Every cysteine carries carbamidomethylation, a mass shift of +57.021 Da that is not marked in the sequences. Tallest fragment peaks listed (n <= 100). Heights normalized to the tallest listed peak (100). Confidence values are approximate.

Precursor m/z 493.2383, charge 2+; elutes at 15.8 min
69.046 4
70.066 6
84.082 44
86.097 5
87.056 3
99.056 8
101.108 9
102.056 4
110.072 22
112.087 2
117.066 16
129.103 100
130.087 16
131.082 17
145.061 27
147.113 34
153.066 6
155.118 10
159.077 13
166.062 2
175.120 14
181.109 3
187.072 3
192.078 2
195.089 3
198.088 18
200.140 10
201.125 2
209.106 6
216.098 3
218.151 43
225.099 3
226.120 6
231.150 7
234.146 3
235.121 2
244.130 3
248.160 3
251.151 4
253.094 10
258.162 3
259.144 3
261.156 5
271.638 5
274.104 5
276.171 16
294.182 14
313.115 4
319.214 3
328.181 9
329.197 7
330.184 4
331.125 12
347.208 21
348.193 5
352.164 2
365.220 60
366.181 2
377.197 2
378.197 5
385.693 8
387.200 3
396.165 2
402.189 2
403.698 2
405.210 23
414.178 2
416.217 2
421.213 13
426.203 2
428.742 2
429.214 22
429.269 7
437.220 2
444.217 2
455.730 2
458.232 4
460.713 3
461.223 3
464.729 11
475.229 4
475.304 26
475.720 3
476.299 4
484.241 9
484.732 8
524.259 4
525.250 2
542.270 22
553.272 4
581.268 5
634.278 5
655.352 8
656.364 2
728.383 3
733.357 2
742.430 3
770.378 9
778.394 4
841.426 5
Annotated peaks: 129.103 y1-H2O; 84.082 imm(K-NH3); 147.113 y1; 145.061 b2; 405.210 y4; 542.270 y5; 110.072 imm(H); 198.088 b3-H2O; 117.066 a2; 130.087 y1-NH3; 421.213 y8²⁺; 331.125 b4; 464.729 y9²⁺; 101.108 imm(K); 328.181 y6²⁺; 770.378 y7; 484.732 precursor-NH3²⁺; 385.693 y7²⁺; 655.352 y6; 271.638 y5²⁺; 261.156 y2; 841.426 y8; 274.104 internal SAD; 348.193 y3; 86.097 imm(L/I); 581.268 b6; 524.259 y5-H2O; 553.272 a6; 313.115 b4-H2O; 216.098 b3; 244.130 y2-NH3; 387.200 y4-H2O; 87.056 imm(N); 426.203 b5-H2O; 396.165 internal HGSN; 366.181 internal DLH
Leading candidate: GSADLHGSNK
Confidence: firm, 99%
Formula: C39H64N14O16
Intensity explained: 51%
Bond coverage: 9 of 9
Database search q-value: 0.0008
Source protein: transketolase (Esi_0002_0327, D7FQF5)
Protein positions: 441-450
Organism: Ectocarpus siliculosus
Precursor neutral mass: 984.462 Da
Specificity: one end was not made by the enzyme

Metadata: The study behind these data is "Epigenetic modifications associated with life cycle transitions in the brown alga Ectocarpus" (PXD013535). Species of origin: Ectocarpus siliculosus. Experimental condition: strain: Ec32; material: histones from isolated nuclei; extract: acid-extracted histones, SDS-PAGE gel band, protease digest. The proteins were cleaved with trypsin. Spectra were acquired by HCD fragmentation; the instrument was Q Exactive HF-X.